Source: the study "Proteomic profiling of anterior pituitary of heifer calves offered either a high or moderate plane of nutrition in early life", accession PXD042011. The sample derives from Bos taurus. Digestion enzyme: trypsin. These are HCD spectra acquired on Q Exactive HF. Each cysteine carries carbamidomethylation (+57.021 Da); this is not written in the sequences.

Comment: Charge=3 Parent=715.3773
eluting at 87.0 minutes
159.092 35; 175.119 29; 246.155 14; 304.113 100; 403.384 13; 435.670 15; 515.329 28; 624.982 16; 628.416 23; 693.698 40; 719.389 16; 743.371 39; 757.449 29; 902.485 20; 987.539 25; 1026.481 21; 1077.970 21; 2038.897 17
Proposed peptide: RQLEESVDSLTEELVQLR
Chance of being right: 90%
Mods: none; Elemental formula: C90H154N26O34; Calculated monoisotopic mass: 2143.1121 Da; Precursor error: -0.9 ppm; Bonds covered: 6 of 17; Protein's organism: Bos taurus; Measured neutral mass: 2143.110 Da; Order not shown by the fragments: R1-S6, V7-L10, T11-E12, V15-L17
Peak labels: 175.119 = y1, 515.329 = y4, 628.416 = y5, 743.371 = b6, 757.449 = y6, 987.539 = y8, 1026.481 = b9-18